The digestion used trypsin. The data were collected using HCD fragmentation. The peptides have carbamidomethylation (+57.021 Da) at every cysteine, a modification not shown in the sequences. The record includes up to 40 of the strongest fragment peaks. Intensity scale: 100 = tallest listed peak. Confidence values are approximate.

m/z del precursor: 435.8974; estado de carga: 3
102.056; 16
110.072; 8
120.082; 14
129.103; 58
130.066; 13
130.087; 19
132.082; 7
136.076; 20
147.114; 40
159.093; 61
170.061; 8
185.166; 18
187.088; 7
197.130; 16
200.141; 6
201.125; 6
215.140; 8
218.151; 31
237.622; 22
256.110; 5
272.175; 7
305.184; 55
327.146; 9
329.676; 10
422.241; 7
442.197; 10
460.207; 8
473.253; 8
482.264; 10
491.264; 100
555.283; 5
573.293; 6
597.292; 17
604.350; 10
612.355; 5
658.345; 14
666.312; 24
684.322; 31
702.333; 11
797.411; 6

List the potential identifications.
ELKEDSLWSAK
P(correct): 99%

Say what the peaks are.
102.056,a1
129.103,y1-H2O
130.087,y1-NH3
147.114,y1
159.093,immonium W
200.141,y2-H2O
201.125,y2-NH3
215.140,a2
218.151,y2
237.622,y4-NH3 2+
305.184,y3
460.207,int(KEDS)
473.253,y4-H2O
482.264,b4-H2O
491.264,y4
597.292,b5-H2O
604.350,y5
684.322,b6-H2O
702.333,b6
797.411,b7-H2O

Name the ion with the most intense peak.
m/z 491.264 = y4; the last 4 residues (WSAK), charge 1+.